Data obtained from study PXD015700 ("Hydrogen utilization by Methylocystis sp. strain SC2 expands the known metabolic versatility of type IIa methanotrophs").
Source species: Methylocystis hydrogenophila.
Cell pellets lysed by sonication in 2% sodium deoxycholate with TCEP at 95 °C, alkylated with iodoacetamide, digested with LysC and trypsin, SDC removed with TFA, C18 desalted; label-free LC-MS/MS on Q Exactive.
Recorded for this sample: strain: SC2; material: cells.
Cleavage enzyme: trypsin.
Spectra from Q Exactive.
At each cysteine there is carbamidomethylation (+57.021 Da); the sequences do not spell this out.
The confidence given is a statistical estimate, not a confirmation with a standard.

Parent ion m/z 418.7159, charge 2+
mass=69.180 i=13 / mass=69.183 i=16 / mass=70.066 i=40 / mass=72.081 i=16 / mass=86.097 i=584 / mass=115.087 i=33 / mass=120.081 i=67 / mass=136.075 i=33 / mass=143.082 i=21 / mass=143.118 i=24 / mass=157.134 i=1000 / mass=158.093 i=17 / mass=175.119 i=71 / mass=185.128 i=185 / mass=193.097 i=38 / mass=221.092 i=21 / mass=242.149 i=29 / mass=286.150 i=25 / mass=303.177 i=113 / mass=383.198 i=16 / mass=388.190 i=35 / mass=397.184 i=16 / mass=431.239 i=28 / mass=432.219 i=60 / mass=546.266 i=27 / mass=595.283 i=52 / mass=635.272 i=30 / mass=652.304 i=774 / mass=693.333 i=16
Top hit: AIGYEQR, probability 0.99
Mods: none
Theoretical neutral mass: 835.4188 Da
Precursor error: -1.9 ppm
Matched intensity: 90%
Backbone bonds with an ion: 6 of 6
Peak labels:
m/z 175.12: y1
m/z 303.18: y2
m/z 432.22: y3
m/z 595.28: y4
m/z 652.30: y5
m/z 383.20: y6(2+)
m/z 185.13: b2
m/z 242.15: b3
m/z 158.09: y1-NH3
m/z 286.15: y2-NH3
m/z 635.27: y5-NH3
m/z 157.13: a2
m/z 193.10: internal-GY-CO
m/z 221.09: internal-GY
m/z 86.10: immonium L/I
m/z 136.08: immonium Y